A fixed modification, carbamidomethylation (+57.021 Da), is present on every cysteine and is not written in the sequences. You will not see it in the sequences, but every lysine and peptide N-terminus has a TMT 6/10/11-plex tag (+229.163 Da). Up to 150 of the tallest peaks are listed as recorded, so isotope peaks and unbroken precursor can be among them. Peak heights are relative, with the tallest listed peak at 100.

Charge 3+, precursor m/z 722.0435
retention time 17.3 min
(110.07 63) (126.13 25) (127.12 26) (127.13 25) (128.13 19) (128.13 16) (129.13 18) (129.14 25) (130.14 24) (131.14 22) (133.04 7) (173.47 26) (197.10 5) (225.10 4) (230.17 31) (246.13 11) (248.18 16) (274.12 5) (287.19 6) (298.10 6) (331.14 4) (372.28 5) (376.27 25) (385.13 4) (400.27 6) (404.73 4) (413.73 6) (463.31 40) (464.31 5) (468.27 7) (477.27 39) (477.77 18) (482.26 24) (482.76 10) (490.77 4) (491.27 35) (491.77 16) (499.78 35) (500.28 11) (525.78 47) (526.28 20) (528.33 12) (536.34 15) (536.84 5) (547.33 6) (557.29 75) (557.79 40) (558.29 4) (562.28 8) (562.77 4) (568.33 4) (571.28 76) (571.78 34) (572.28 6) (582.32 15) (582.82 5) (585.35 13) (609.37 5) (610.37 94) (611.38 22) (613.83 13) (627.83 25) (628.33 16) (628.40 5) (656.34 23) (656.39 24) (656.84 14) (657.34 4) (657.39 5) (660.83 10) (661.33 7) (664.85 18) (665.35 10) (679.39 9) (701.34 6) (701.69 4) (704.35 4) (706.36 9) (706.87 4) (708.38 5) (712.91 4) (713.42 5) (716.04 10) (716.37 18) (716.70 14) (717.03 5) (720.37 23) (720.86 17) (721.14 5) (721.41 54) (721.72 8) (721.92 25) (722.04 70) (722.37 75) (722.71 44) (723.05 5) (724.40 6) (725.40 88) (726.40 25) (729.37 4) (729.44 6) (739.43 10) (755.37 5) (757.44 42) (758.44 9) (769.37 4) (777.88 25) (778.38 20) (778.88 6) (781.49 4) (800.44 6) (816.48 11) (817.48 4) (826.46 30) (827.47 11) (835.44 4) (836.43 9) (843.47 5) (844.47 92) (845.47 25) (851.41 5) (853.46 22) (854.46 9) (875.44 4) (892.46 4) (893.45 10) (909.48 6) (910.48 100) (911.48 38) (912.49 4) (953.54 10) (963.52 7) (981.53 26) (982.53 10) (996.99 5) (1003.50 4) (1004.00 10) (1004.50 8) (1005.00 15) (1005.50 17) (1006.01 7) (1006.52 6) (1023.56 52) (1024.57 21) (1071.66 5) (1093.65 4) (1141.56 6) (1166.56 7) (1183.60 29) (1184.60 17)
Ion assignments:
  376.27 y1
  463.31 y2
  610.37 y3
  725.40 y4
  853.46 y5
  910.48 y6
  1023.56 y7
  1183.60 y8
  660.83 y9 2+
  704.35 y10 2+
  287.19 b1
  400.27 b2
  528.33 b3
  585.35 b4
  656.39 b5
  757.44 b6
  844.47 b7
  981.53 b8
  491.27 b8 2+
  1141.56 b9
  571.28 b9 2+
  627.83 b10 2+
  656.34 b11 2+
  720.37 b12 2+
  777.88 b13 2+
  851.41 b14 2+
  708.38 y4-NH3
  835.44 y5-H2O
  836.43 y5-NH3
  892.46 y6-H2O
  893.45 y6-NH3
  1166.56 y8-NH3
  568.33 b4-NH3
  739.43 b6-H2O
  826.46 b7-H2O
  963.52 b8-H2O
  482.26 b8-H2O 2+
  562.28 b9-H2O 2+
  769.37 b13-NH3 2+
  372.28 a2
  628.40 a5
  729.44 a6
  816.48 a7
  953.54 a8
  716.04 p-H2O 3+
  716.37 p-NH3 3+
  722.04 p 3+
  197.10 internal SH-CO
  225.10 internal SH
  246.13 internal CL-CO
  274.12 internal CL
  298.10 internal HC
  331.14 internal CLG
  385.13 internal SHC
  110.07 imm(H)
  133.04 imm(C(cam))
  230.17 whole tag
  126.13 reporter
  127.12 reporter
  127.13 reporter
  128.13 reporter
  128.13 reporter
  129.13 reporter
  129.14 reporter
  130.14 reporter
  131.14 reporter
  464.31 y2 iso1
  482.76 b8-H2O 2+ iso1
  491.77 b8 2+ iso1
  562.77 b9-H2O 2+ iso1
  571.78 b9 2+ iso1
  572.28 b9 2+ iso2
  611.38 y3 iso1
  628.33 b10 2+ iso1
  656.84 b11 2+ iso1
  657.34 b11 2+ iso2
  657.39 b5 iso1
  661.33 y9 2+ iso1
  716.70 p-NH3 3+ iso1
  717.03 p-NH3 3+ iso2
  720.86 b12 2+ iso1
  722.37 p 3+ iso1
  722.71 p 3+ iso2
  723.05 p 3+ iso3
  726.40 y4 iso1
  758.44 b6 iso1
  778.38 b13 2+ iso1
  778.88 b13 2+ iso2
  817.48 a7 iso1
  827.47 b7-H2O iso1
  845.47 b7 iso1
  854.46 y5 iso1
  911.48 y6 iso1
  912.49 y6 iso2
  982.53 b8 iso1
  1024.57 y7 iso1
  1184.60 y8 iso1
Matches:
#1 GIQGATSHCLGQN(deam)FSK (0.99)
PTMs: deamidation on N13
Theoretical neutral mass: 2163.1148 Da
Mass error: -2.8 ppm
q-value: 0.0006
Source protein: proline--tRNA ligase (CTHT_0036140, G0S7A3)
Taxon: Chaetomium thermophilum
Observed mass: 2163.109 Da

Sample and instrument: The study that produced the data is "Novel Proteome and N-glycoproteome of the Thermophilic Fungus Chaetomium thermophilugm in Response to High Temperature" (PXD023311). The sample comes from Thermochaetoides thermophila. Sample conditions: strain: CGMCC 3.17990; material: mycelium; medium: CCM medium; time: 3 days growth; temperature: 30, 50 and 55 °C mixed in one TMT set; fraction: 8. Digest: trypsin. Setup: Q Exactive Plus, HCD.